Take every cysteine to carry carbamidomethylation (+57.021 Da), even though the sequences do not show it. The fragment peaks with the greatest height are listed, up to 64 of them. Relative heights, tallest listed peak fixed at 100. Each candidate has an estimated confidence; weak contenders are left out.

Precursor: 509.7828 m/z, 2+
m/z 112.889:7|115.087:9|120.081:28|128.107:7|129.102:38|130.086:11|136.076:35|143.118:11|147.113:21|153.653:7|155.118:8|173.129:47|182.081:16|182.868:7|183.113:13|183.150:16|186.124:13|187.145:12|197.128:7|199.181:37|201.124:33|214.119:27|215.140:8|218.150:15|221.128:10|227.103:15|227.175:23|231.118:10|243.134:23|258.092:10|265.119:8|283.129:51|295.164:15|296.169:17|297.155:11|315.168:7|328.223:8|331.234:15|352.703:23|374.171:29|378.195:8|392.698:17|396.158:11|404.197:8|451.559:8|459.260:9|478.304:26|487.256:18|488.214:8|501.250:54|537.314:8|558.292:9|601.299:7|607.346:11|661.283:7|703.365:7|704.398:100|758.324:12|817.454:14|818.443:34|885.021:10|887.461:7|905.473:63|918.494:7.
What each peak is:
y(1): 147.113
y(2): 218.150
y(3): 331.234
y(4): 478.304
y(5): 607.346
y(6): 704.398
y(6)^2: 352.703
y(7): 818.443
y(8): 905.473
b(2): 201.124
b(3): 315.168
y(1)-H2O: 129.102
y(1)-NH3: 130.086
y(8)-H2O: 887.461
b(2)-H2O: 183.113
b(3)-H2O: 297.155
a(2): 173.129
int. PEF: 374.171
int. PEFL: 487.256
int. NPEF: 488.214
int. PEFLA: 558.292
imm(F): 120.081
Best hit: ISNPEFLAK
Estimated confidence: 0.99
Close rivals: none
Mods: none | Chemical formula: C47H75N11O14 | Calculated mass: 1017.5495 Da | Error: +1.5 ppm | Cleavages seen: 8 of 8 | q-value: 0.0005 | Source protein: Lysine--tRNA ligase, cytoplasmic (KRS1, P15180) | Protein's organism: Saccharomyces cerevisiae | Observed mass: 1017.551 Da

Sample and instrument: Sample origin: Saccharomyces cerevisiae. The proteins underwent trypsin digestion. Note that the data were acquired on Q Exactive HF with HCD fragmentation.